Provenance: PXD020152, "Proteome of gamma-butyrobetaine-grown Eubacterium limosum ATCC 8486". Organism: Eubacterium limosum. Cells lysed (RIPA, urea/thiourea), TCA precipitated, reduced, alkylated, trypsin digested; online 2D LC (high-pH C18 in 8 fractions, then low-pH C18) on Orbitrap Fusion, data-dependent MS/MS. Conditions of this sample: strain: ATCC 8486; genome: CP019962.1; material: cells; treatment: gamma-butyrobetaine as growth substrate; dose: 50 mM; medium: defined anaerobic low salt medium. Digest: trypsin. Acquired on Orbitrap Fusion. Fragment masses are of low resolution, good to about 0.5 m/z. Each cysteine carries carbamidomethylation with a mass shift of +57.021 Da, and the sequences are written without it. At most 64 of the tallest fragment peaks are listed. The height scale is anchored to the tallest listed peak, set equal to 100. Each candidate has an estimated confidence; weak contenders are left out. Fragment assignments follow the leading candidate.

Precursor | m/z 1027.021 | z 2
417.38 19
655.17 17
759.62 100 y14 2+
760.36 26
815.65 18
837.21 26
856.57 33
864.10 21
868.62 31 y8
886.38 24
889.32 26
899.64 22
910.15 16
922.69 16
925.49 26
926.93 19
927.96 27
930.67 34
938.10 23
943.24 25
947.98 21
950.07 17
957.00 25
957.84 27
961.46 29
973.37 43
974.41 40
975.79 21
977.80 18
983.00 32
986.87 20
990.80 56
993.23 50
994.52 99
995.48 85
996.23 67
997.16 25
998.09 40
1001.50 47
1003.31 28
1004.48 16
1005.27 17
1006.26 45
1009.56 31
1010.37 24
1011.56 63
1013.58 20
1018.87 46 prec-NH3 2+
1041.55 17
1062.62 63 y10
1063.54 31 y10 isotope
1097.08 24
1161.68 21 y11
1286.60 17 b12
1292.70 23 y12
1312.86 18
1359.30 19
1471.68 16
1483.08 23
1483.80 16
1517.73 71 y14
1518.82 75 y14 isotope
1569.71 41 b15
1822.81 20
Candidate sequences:
1. SSTLFPQMVGHTIAVHDGR (prob. 0.99)
Mods: none | Molecular formula: C89H141N27O27S | Matched intensity: 25% | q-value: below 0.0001 | Protein: Small ribosomal subunit protein uS19 (rpsS, A0A0U3FBE2) | Species: Eubacterium limosum | Measured neutral mass: 2052.027 Da | Residues whose order the peaks leave open: S1-F5, P6-Q7, G10-H11, I13-V15, H16-R19